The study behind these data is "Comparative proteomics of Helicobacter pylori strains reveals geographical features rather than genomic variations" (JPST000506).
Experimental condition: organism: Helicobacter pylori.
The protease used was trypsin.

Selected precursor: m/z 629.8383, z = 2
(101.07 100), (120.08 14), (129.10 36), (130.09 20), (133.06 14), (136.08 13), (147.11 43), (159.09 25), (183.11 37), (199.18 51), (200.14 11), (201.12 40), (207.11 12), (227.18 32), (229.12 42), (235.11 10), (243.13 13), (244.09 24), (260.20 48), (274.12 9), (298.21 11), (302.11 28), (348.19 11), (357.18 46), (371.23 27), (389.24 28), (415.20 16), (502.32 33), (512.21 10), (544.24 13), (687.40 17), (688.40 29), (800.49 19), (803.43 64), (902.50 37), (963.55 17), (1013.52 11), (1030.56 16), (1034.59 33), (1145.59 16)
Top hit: LDQVDWLELK (prob. 0.99)
Chemical formula: C58H91N13O18; Theoretical neutral mass: 1257.6605 Da; Precursor mass error: +1.2 ppm; Matched intensity: 70%; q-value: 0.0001; Taxon: Helicobacter pylori; Measured neutral mass: 1257.662 Da; Residues the ladder does not order: none
What each peak is:
101.07 Q immonium
129.10 y1-H2O+
130.09 y1-NH3+
147.11 y1+
159.09 W immonium
201.12 a2+
229.12 b2+
243.13 internal LE
244.09 internal DQ
260.20 y2+
274.12 internal DW-CO
302.11 internal DW
357.18 b3+
371.23 y3-H2O+
389.24 y3+
415.20 internal DWL
502.32 y4+
544.24 internal DWLE
688.40 y5+
803.43 y6+
902.50 y7+
1030.56 y8+
1145.59 y9+